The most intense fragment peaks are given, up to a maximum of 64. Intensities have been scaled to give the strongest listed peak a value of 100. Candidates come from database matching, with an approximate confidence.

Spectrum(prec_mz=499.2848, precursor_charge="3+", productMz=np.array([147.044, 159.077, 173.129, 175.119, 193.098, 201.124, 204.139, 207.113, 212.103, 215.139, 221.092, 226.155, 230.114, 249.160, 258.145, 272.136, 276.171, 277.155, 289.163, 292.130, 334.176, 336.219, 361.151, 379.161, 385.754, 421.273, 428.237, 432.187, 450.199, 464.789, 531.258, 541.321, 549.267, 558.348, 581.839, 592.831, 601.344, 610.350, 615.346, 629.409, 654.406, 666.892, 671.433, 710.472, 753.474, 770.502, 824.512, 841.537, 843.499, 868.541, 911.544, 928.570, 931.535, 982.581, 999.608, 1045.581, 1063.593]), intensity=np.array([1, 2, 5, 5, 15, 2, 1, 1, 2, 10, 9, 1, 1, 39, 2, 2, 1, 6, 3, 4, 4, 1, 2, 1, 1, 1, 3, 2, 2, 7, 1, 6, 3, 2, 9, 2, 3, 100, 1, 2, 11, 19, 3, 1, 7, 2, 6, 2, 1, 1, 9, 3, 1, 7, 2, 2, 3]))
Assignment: YLGYASAVILRNR
Est. probability: 99%
Formula: C68H110N20O18
Monoisotopic mass: 1494.8307 Da
Mass error: +1.3 ppm
Share of listed intensity explained: 86%
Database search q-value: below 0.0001
Neutral mass: 1494.833 Da
Order not shown by the fragments: L10-R11
Peak labels:
ion	m/z
y11++	610.350
a2	249.160
y12++	666.892
int. GY-CO	193.098
y5-NH3	654.406
y8-NH3	911.544
y10++	581.839
int. GY	221.092
y6-NH3	753.474
y8++	464.789
y9-NH3	982.581
y4-NH3	541.321
y7-NH3	824.512
b2	277.155
y1	175.119
int. GYA	292.130
b3	334.176
y11-H2O++	601.344
y8	928.570
y3-NH3	428.237
y5	671.433
y2	289.163
y6	770.502
int. ASA-H2O	212.103
y4	558.348
y7	841.537
int. AS	159.077
y9	999.608
int. SAV	258.145
y2-NH3	272.136
y7++	421.273
y6++	385.754
int. GYAS	379.161
int. ASA	230.114
y5++	336.219

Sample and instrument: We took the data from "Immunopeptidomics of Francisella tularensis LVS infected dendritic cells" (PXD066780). Take into account that no protease digestion was applied to these peptides. Spectrometer: Q Exactive.